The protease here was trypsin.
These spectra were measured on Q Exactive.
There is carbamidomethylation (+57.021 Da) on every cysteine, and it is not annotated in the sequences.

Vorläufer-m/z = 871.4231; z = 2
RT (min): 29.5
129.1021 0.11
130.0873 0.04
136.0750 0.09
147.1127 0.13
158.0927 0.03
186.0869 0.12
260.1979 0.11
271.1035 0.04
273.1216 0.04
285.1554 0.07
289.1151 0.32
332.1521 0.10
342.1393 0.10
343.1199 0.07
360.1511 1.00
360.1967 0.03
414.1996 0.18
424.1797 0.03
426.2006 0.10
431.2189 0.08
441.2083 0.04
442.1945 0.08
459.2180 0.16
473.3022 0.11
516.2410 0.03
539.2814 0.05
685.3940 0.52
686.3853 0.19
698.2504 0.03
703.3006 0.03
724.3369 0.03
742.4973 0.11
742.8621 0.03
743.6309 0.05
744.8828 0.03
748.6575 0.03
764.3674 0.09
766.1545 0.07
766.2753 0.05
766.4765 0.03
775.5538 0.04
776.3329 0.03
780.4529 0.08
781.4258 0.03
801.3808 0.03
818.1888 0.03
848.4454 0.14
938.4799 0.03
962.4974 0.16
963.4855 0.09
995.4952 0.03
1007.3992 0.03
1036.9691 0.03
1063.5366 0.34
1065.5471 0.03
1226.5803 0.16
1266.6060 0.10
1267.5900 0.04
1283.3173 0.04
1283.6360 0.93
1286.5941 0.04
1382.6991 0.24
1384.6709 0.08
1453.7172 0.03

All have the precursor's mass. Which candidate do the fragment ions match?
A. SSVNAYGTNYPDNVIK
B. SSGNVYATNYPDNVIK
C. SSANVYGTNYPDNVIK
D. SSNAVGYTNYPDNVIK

D.

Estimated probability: 99%
Fragment matches: 360.1511 -> b4; 1283.6360 -> y11; 685.3940 -> y6; 1063.5366 -> y9; 289.1151 -> b3; 1382.6991 -> y12; 459.2180 -> b5; 962.4974 -> y8; 848.4454 -> y7; 147.1127 -> y1; 186.0869 -> int. NA; 260.1979 -> y2; 473.3022 -> y4; 129.1021 -> y1-H2O; 1266.6060 -> y11-NH3; 342.1393 -> b4-H2O; 426.2006 -> int. PDNV; 136.0750 -> imm. Y; 442.1945 -> b5-NH3; 343.1199 -> b4-NH3; 285.1554 -> int. NAV; 539.2814 -> int. PDNVI; 271.1035 -> b3-H2O; 273.1216 -> int. SNA; 441.2083 -> b5-H2O; 130.0873 -> y1-NH3; 1453.7172 -> y13; 516.2410 -> b6; 158.0927 -> int. NA-CO